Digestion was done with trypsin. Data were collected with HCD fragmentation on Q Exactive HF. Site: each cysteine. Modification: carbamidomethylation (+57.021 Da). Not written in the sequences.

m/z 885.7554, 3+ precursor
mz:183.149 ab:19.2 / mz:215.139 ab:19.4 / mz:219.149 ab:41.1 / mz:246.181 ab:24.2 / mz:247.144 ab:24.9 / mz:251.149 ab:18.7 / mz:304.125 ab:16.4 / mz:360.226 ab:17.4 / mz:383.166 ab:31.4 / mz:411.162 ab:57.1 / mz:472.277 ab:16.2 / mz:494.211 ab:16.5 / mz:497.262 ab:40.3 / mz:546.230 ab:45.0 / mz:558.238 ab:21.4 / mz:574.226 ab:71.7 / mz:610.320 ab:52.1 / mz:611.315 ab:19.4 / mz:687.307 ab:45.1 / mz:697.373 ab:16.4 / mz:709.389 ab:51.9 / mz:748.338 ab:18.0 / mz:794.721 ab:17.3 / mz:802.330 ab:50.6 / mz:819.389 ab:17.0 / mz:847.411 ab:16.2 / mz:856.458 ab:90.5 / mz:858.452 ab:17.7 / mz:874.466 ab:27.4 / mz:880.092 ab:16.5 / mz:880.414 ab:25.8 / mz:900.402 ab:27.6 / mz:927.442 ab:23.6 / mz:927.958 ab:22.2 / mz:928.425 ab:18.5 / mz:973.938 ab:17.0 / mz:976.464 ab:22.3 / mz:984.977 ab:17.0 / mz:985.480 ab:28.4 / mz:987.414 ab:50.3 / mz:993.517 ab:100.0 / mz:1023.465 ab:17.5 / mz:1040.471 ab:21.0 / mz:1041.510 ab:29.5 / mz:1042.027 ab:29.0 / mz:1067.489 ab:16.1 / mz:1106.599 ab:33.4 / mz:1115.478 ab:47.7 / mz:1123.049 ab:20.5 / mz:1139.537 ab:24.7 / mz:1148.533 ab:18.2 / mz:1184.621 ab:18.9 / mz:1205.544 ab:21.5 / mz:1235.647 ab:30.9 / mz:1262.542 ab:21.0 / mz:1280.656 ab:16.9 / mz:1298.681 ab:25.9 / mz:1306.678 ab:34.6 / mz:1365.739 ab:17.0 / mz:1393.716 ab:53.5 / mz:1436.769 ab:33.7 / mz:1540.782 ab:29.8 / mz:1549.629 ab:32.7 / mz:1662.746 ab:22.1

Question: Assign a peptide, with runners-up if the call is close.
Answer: GSEHYLDGQQFSAEIHFVSYNVK (confident)

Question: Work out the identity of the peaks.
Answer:
m/z 219.149: internal FV-CO
m/z 246.181: y(2)
m/z 247.144: internal FV
m/z 251.149: internal IH
m/z 360.226: y(3)
m/z 383.166: a(4)
m/z 411.162: b(4)
m/z 494.211: b(9)²⁺
m/z 497.262: y(8)²⁺
m/z 546.230: a(5)
m/z 558.238: b(10)²⁺
m/z 574.226: b(5)
m/z 610.320: y(5)
m/z 687.307: b(6)
m/z 709.389: y(6)
m/z 794.721: y(20)³⁺
m/z 802.330: b(7)
m/z 856.458: y(7)
m/z 900.402: b(16)²⁺
m/z 973.938: b(17)²⁺
m/z 976.464: y(17)-NH3²⁺
m/z 984.977: y(17)²⁺
m/z 985.480: y(17)²⁺ M+1
m/z 987.414: b(9)
m/z 993.517: y(8)
m/z 1023.465: b(18)²⁺
m/z 1041.510: y(18)²⁺
m/z 1106.599: y(9)
m/z 1115.478: b(10)
m/z 1123.049: y(19)²⁺
m/z 1148.533: b(20)²⁺
m/z 1205.544: b(21)²⁺
m/z 1235.647: y(10)
m/z 1262.542: b(11)
m/z 1306.678: y(11)
m/z 1393.716: y(12)
m/z 1540.782: y(13)
m/z 1662.746: b(15)